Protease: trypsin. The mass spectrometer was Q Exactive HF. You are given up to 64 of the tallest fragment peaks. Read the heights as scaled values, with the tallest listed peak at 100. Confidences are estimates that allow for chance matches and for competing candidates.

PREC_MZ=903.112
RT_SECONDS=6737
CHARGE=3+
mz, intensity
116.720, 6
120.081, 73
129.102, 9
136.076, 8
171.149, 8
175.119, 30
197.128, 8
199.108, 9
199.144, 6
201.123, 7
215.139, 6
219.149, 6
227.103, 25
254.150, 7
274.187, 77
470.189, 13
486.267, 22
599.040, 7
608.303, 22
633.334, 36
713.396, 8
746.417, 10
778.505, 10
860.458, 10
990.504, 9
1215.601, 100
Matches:
- ASITGEIVM(ox)DNVFVPEENIFPDVR | 90%
Modified residues: oxidation on M9
Explained intensity: 86%
Observed mass: 2706.314 Da
Peak identities: {"imm(F)": 120.081, "y1": 175.119, "VP internal": 197.128, "PE-CO internal": 199.108, "SI internal": 201.123, "IT internal": 215.139, "PE internal": 227.103, "b3-H2O": 254.150, "y2": 274.187, "PEEN internal": 470.189, "y4": 486.267, "y10(2+)": 608.303, "y5": 633.334, "y6": 746.417, "y7": 860.458, "y10": 1215.601}